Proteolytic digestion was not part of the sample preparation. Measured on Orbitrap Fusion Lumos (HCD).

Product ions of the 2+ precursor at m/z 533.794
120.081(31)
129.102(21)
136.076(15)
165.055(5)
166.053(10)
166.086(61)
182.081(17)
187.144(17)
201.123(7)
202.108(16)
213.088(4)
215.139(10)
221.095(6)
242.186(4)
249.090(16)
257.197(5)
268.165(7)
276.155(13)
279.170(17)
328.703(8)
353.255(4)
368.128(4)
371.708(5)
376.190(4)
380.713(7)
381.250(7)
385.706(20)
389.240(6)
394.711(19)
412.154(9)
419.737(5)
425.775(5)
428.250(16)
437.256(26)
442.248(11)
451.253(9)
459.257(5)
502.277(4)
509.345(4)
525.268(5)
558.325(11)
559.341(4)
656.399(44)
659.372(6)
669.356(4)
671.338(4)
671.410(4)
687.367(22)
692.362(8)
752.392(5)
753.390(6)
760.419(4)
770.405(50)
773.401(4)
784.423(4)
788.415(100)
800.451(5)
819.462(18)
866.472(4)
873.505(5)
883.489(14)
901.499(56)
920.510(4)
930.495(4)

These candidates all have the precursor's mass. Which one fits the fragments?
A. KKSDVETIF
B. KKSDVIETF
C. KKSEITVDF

A, that is, KKSDVETIF. Matched fragment ions of the b and y series: 10 for A, 8 for B and 4 for C.

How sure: very high
Fragment ions:
166.09  y1 +F
279.17  y2 +I
257.20  b2 +KK
459.26  b4 +SD
558.33  b5 +V
687.37  b6 +E
788.42  b7 +T
394.71  b7++
901.50  b8 +I
451.25  b8++
669.36  b6-H2O
770.41  b7-H2O
385.71  b7-H2O++
883.49  b8-H2O
442.25  b8-H2O++
659.37  a6
760.42  a7
873.51  a8
187.14  int. TI-CO
215.14  int. TI
120.08  imm F